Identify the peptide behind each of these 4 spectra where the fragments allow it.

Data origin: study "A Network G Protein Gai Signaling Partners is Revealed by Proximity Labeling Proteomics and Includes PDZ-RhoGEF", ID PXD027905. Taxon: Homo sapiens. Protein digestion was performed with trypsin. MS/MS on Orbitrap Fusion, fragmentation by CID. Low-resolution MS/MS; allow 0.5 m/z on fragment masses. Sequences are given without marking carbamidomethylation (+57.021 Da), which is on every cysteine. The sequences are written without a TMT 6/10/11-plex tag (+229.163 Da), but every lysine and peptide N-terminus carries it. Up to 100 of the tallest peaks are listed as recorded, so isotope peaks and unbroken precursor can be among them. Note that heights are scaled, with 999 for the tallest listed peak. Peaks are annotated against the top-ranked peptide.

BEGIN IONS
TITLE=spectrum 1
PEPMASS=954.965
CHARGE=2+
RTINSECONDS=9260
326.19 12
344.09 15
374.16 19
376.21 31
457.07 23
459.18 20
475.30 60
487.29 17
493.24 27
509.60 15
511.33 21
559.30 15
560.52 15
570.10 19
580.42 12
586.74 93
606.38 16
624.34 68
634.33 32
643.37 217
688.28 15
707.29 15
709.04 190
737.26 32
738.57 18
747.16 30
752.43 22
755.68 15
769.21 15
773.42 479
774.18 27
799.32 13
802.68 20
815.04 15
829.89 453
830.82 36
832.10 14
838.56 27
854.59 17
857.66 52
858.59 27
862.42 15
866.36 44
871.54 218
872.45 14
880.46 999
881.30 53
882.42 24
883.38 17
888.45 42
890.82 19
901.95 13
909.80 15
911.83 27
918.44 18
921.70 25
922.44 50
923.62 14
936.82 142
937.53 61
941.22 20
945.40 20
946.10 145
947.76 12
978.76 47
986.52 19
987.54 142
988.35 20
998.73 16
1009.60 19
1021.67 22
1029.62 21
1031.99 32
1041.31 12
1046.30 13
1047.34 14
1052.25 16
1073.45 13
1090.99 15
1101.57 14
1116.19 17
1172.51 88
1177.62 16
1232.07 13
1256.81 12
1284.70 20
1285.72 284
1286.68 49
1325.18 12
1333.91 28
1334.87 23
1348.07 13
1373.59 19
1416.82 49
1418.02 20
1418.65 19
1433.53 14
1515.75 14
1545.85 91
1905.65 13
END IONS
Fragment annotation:
| m/z | ion |
|---|---|
| 493.24 | y_4 |
| 624.34 | y_5 +M |
| 737.26 | y_6 +I |
| 922.44 | y_8 +NA |
| 1021.67 | y_9 +V |
| 459.18 | b_2 +NN(deam) |
| 888.45 | b_6 |
| 987.54 | b_7 +V |
| 1172.51 | b_9 +NA |
| 1285.72 | b_10 +I |
| 1416.82 | b_11 +M |
| 1545.85 | b_12 +E |
| 475.30 | y_4-H2O |
| 643.37 | b_4-NH3 |
| 871.54 | b_6-NH3 |
| 946.10 | prec-H2O(2+) |
| 872.45 | b_6-NH3 isotope |
| 923.62 | y_8 isotope |
| 988.35 | b_7 isotope |
| 1286.68 | b_10 isotope |
| 1418.02 | b_11 isotope |
Peptide candidates:
#1 NN(deam)SNDIVNAIMELTM (moderate)
#2 N(deam)NSNDIVNAIMELTM (very weak)
#3 NNSN(deam)DIVNAIMELTM (very weak)
Positional isomers that this scan does not fully resolve.
Source protein: Nascent polypeptide-associated complex subunit alpha (NACA, Q13765)
Species: Homo sapiens

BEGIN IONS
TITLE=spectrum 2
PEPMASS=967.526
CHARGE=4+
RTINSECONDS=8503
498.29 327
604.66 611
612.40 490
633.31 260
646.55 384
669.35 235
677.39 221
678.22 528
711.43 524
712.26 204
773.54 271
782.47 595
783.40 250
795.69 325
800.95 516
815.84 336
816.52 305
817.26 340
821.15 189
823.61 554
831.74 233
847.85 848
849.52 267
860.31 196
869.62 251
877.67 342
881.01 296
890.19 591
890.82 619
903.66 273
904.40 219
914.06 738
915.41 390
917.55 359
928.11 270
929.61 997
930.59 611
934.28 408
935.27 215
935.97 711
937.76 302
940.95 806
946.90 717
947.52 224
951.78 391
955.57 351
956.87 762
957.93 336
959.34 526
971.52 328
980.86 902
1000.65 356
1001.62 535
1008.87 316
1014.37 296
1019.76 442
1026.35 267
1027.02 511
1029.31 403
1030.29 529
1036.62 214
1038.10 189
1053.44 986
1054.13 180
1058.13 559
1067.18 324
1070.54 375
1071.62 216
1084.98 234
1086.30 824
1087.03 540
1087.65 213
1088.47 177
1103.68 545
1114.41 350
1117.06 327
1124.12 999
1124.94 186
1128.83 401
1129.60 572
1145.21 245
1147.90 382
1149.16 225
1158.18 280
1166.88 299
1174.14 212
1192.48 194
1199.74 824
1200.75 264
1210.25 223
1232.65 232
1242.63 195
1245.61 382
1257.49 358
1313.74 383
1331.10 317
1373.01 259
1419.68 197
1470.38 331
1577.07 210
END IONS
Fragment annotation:
| m/z | ion |
|---|---|
| 498.29 | y_4 |
| 612.40 | y_5 +N |
| 711.43 | y_6 +V |
| 782.47 | y_7 +A |
| 929.61 | y_8 +F |
| 1000.65 | y_9 +A |
| 1128.83 | y_10 +Q |
| 1199.74 | y_11 +A |
| 1087.03 | y_21(2+) |
| 1257.49 | y_24(2+) +PQN(deam) |
| 1331.10 | y_25(2+) +M(ox) |
| 971.52 | b_7 |
| 1070.54 | b_8 +V |
| 604.66 | b_9(2+) +H |
| 1192.48 | b_20(2+) |
| 1242.63 | b_21(2+) +T |
| 712.26 | y_6 isotope |
| 783.40 | y_7 isotope |
| 930.59 | y_8 isotope |
| 1071.62 | b_8 isotope |
| 1200.75 | y_11 isotope |
Peptide candidates:
#1 VIGTLEEVHM(ox)PQN(deam)GINHPGITALAQAFAVNPLLR (moderate)
#2 VIGTLEEVHM(ox)PQNGIN(deam)HPGITALAQAFAVNPLLR (very weak)
#3 VIGTLEEVHM(ox)PQNGINHPGITALAQ(deam)AFAVNPLLR (very weak)
Positional isomers that this scan does not fully resolve.
Source protein: Ran GTPase-activating protein 1 (RANGAP1, P46060)
Species: Homo sapiens

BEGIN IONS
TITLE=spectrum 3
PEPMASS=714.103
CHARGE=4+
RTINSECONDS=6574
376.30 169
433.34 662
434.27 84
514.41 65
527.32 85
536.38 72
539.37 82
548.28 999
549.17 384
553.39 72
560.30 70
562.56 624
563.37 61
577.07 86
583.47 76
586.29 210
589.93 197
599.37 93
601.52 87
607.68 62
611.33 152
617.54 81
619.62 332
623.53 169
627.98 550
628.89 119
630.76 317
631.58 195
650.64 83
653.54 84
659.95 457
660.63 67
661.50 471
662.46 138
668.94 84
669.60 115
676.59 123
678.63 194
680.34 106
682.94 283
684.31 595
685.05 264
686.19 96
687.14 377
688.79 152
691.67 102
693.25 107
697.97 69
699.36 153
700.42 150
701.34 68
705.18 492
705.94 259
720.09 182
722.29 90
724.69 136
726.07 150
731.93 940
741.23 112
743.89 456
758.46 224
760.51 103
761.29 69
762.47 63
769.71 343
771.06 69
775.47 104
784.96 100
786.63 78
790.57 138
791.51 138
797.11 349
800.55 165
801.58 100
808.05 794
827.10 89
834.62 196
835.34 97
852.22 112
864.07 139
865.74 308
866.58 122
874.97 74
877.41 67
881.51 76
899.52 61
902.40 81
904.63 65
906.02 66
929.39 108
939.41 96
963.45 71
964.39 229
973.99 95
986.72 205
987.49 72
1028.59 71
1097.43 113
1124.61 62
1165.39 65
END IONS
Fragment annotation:
| m/z | ion |
|---|---|
| 376.30 | y_1 +K |
| 433.34 | y_2 +G |
| 548.28 | y_3 +D |
| 661.50 | y_4 +L |
| 790.57 | y_5 +E |
| 877.41 | y_6 +S |
| 964.39 | y_7 +S |
| 1124.61 | y_8 +C |
| 743.89 | y_11(2+) +PQH |
| 800.55 | y_12(2+) +I |
| 586.29 | b_3 +LQN(deam) |
| 758.46 | b_5 +GD |
| 986.72 | b_7 +LD |
| 562.56 | b_8(2+) +H |
| 627.98 | b_9(2+) +M |
| 684.31 | b_10(2+) +I |
| 797.11 | b_12(2+) +PQ |
| 865.74 | b_13(2+) +H |
| 630.76 | b_14(3+) +C |
| 659.95 | b_15(3+) +S |
| 769.71 | b_18(3+) +SEL |
| 808.05 | b_19(3+) +D |
| 434.27 | y_2 isotope |
| 549.17 | y_3 isotope |
| 662.46 | y_4 isotope |
Peptide candidates:
#1 LQN(deam)GDLDHMIPQHCSSELDGK (strong)
Modifications: deamidation on N3
Share of listed intensity explained: 48%
Source protein: Metal cation symporter ZIP14 (SLC39A14, Q15043)
Species: Homo sapiens
Residues the ladder does not order: L1-N3, G4-D5, L6-D7, P11-Q12

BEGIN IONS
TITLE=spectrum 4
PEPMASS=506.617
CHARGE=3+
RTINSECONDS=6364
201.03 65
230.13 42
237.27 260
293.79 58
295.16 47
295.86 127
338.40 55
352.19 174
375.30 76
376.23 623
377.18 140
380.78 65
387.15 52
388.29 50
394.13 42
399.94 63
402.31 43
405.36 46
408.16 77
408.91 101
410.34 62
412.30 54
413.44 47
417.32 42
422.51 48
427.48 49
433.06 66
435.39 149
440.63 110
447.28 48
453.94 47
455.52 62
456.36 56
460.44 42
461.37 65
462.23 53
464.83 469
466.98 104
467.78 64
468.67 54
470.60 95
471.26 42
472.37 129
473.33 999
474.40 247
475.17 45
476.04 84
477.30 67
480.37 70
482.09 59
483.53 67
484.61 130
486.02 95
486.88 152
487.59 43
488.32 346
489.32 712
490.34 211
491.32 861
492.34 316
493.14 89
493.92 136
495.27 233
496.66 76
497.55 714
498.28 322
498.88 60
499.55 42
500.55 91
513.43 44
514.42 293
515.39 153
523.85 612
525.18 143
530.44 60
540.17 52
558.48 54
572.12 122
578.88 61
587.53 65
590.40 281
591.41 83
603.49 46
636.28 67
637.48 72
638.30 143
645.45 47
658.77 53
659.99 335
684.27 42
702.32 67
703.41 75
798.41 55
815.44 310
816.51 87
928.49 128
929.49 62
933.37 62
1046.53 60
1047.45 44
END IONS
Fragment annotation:
| m/z | ion |
|---|---|
| 376.23 | y_1 +K |
| 489.32 | y_2 +L |
| 590.40 | y_3 +T |
| 578.88 | y_9(2+) |
| 472.37 | y_2-NH3 |
| 295.86 | y_3(2+) or b_4(2+) |
| 500.55 | prec-H2O(3+) |
| 490.34 | y_2 isotope |
| 591.41 | y_3 isotope |
Peptide candidates:
#1 MAGTYSSTLK with an M+1 precursor (weak)